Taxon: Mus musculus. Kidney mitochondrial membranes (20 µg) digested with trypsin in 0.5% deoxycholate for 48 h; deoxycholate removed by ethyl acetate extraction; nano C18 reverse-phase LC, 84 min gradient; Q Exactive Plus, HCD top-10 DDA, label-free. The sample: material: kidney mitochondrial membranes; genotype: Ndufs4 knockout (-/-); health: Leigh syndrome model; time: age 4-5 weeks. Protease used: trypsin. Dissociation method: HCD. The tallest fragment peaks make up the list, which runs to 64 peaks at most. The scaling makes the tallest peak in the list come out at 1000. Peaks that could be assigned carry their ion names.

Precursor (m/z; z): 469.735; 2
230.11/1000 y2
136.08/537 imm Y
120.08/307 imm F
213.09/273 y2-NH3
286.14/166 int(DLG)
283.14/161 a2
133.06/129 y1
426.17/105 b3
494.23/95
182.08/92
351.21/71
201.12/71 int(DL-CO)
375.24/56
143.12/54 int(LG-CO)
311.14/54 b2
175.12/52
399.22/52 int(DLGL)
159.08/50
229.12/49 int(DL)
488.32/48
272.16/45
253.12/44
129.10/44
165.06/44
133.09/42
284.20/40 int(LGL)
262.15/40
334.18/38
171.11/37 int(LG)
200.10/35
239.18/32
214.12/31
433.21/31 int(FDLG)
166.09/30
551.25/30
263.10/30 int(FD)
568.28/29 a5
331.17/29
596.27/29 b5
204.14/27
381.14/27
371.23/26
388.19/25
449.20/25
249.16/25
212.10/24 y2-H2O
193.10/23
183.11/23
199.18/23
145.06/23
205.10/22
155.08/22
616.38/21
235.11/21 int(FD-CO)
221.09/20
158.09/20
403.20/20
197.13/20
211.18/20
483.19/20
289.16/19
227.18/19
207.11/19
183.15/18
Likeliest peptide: YFDLGLPN
Estimated probability: 95%
Modifications: none
Matched intensity: 69%
Bond coverage: 5 of 7
From protein: Isocitrate dehydrogenase [NADP], mitochondrial (Idh2, P54071)
Location: 81-88
Observed mass: 937.455 Da
Peptide ends: one end was not made by the enzyme
Residues whose order the peaks leave open: Y1-F2, L4-G5